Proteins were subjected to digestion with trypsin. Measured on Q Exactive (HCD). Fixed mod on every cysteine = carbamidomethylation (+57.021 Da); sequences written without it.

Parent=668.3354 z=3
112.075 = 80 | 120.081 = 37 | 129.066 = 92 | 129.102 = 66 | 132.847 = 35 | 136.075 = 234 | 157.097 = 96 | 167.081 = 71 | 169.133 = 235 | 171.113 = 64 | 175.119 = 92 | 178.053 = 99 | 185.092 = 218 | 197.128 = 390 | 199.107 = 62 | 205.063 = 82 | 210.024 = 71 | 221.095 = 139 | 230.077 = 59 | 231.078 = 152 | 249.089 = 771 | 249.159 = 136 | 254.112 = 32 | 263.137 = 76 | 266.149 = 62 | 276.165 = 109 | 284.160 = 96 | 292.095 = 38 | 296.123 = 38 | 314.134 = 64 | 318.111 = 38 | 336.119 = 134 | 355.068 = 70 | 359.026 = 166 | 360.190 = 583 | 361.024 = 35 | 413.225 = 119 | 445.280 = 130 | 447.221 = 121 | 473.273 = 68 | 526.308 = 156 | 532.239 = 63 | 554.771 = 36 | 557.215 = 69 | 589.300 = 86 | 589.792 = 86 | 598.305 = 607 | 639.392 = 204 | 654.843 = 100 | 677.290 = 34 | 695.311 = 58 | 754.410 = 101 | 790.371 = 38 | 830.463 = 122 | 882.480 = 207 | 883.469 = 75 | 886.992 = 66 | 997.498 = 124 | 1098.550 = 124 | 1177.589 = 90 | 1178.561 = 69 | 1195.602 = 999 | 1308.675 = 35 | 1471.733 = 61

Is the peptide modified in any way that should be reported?
Yes, report oxidation on M1.

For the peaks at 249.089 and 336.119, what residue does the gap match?
The difference is 87.030, which corresponds to serine (S), residue mass 87.032.

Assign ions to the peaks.
y1 +R (175.119); y2 +T (276.165); y3 +H (413.225); y4 +L (526.308); y5 +I (639.392); y6 +D (754.410); y7 +Q (882.480); y8 +D (997.498); y9 +T (1098.550); y10 +P (1195.602); y10++ (598.305); y11 +I (1308.675); y11++ (654.843); y12 +Y (1471.733); b2 +M[Oxidation]T (249.089); b3 +S (336.119); b5 +PV (532.239); b6 +Y (695.311); y10-H2O (1177.589); y10-NH3 (1178.561); y10-H2O++ (589.300); y10-NH3++ (589.792); b2-CH4SO (185.092); b2-H2O (231.078); b3-H2O (318.111); b6-H2O (677.290); b7-H2O (790.371); a2 (221.095); internal-PV-CO (169.133); internal-PT-CO (171.113); internal-PV (197.128); internal-PT (199.107); internal-VY (263.137); internal-SPV-H2O (266.149); internal-SPV (284.160); internal-PTD-H2O (296.123); internal-PTD (314.134); internal-PVY (360.190); internal-SPVY (447.221); internal-PVYI (473.273); internal-PTDQD (557.215); imm Y (136.075)

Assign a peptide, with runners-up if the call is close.
1. M[Oxidation]TSPVYIPTDQDILHTR | 99%